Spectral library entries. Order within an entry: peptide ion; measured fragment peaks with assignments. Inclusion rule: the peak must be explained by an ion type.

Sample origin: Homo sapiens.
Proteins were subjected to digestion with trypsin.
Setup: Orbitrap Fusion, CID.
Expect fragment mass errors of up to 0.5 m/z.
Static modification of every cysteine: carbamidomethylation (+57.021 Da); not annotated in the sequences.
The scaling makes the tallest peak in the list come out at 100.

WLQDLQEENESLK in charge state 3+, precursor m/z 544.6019
[147.2, 11] <y1>
[260.1, 12] <y2>
[300.2, 27] <b2>
[428.3, 24] <b3>
[479.8, 32] <y8-H2O(2+)>
[590.3, 58] <y5>
[591.4, 20] <y5 iso1>
[628.3, 31] <a5>
[656.3, 33] <b5>
[719.3, 52] <y6>
[831.4, 35] <y7-NH3>
[848.4, 100] <y7>
[976.4, 20] <y8>
[977.6, 12] <y8 iso1>
Assignment confidence: very strong

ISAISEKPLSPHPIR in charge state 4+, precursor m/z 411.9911
[175.1, 25] <y1>
[183.1, 11] <b2-H2O>
[201.0, 16] <b2>
[385.1, 21] <y3 or b4>
[458.7, 31] <y8(2+) or y12(3+)>
[470.2, 12] <b9(2+)>
[511.7, 100] <y14(3+)>
[601.2, 10] <b6>
[619.5, 16] <y5>
[631.0, 49] <y11(2+) or b12(2+)>
[687.2, 34] <y12(2+)>
[916.5, 44] <y8>
[1044.6, 11] <y9>
Assignment confidence: very strong